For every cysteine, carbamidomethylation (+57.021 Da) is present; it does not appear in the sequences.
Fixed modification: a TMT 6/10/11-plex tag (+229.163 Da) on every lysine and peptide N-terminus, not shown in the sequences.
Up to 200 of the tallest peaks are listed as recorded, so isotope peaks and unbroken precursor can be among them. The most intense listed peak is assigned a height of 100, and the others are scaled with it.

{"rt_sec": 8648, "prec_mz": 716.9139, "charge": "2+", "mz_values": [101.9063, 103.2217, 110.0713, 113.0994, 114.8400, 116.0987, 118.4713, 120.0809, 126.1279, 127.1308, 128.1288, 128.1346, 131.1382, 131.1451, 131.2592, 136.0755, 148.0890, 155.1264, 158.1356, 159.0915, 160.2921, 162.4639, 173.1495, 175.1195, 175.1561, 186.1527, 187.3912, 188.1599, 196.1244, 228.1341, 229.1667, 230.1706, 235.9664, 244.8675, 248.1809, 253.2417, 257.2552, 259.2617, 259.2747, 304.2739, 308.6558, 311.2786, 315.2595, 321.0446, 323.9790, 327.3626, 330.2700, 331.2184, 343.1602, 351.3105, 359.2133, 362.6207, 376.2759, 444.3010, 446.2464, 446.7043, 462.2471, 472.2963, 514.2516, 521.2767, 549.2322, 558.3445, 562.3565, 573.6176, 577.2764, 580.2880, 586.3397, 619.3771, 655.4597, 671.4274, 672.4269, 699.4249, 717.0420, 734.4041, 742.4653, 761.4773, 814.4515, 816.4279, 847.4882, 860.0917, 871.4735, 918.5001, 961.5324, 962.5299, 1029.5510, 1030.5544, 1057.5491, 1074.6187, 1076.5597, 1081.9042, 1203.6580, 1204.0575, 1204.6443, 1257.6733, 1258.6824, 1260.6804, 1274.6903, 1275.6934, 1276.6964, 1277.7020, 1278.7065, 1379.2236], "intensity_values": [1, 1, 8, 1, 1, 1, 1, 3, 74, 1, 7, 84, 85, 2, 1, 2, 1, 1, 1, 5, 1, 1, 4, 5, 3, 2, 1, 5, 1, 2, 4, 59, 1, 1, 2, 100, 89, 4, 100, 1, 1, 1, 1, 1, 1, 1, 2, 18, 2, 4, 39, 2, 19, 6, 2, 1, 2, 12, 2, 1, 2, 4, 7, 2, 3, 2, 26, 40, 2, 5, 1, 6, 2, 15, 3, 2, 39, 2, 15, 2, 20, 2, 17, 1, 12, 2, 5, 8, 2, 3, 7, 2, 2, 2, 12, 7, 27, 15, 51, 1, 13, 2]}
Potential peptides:
- EINLDGWK (very strong)
Chemical formula: C60[13C]8H107N13[15N]2O18 | Share of listed intensity explained: 54% | Measured neutral mass: 1431.813 Da
Ion assignments: {"376.2759": "y1", "562.3565": "y2", "619.3771": "y3", "734.4041": "y4", "847.4882": "y5", "961.5324": "y6", "1074.6187": "y7", "359.2133": "b1", "472.2963": "b2", "586.3397": "b3", "699.4249": "b4", "814.4515": "b5", "871.4735": "b6", "1057.5491": "b7", "331.2184": "a1", "444.3010": "a2", "558.3445": "a3", "671.4274": "a4", "1029.5510": "a7", "343.1602": "int NLD", "159.0915": "W immonium", "230.1706": "intact tag", "126.1279": "tag reporter", "127.1308": "tag reporter", "128.1288": "tag reporter", "128.1346": "tag reporter", "131.1382": "tag reporter", "131.1451": "tag reporter", "672.4269": "a4 isotope", "962.5299": "y6 isotope", "1030.5544": "a7 isotope"}

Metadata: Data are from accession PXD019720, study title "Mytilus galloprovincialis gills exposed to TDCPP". The analysed material came from Mytilus galloprovincialis. Peptides were produced with trypsin as the protease. Measurements were performed with LTQ Orbitrap Elite as the instrument.